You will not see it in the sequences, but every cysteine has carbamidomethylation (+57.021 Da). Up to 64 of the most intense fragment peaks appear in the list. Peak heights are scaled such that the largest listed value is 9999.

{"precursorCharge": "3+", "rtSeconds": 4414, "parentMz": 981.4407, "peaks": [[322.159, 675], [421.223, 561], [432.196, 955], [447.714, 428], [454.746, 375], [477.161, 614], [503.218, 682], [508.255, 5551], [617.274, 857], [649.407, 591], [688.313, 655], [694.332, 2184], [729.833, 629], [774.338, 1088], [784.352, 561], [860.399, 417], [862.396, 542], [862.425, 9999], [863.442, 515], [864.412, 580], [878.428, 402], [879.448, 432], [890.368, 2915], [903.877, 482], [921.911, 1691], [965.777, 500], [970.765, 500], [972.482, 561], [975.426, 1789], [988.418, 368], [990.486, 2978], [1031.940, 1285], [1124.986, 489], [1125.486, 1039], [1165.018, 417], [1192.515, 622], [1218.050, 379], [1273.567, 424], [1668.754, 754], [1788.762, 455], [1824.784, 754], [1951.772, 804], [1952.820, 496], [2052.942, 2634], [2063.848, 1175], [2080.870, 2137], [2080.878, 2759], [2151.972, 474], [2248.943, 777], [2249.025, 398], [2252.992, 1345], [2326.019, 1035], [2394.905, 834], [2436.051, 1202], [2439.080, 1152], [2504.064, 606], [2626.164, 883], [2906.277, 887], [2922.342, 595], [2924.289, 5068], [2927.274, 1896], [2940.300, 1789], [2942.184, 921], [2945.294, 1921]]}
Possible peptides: {"SMVNANASDPLSSTTW(diox)EEQPAWSVM(ox)R": "85%"}
Mods: dioxidation on W16 and oxidation on M25 | Calculated monoisotopic mass: 2941.2858 Da | Precursor error: +4.9 ppm | Precursor neutral mass: 2941.300 Da
Labelled peaks: 322.16 is y2; 421.22 is y3; 508.26 is y4; 694.33 is y5; 862.43 is y7; 990.49 is y8; 784.35 is y12^2; 1668.75 is y13; 921.91 is y15^2; 2052.94 is y17; 2326.02 is y20; 432.20 is b4; 617.27 is b6; 688.31 is b7; 890.37 is b9; 1952.82 is b18; 2080.88 is b19; 2248.94 is b21; 972.48 is y8-18; 1824.78 is y15-18; 2063.85 is b19-17; 2504.06 is b23-18; 975.43 is p-18^3; 477.16 is internal-W(diox)EE

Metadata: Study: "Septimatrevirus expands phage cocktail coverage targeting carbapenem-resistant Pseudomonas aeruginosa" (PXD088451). Enzyme: trypsin. Analysis was carried out on timsTOF HT.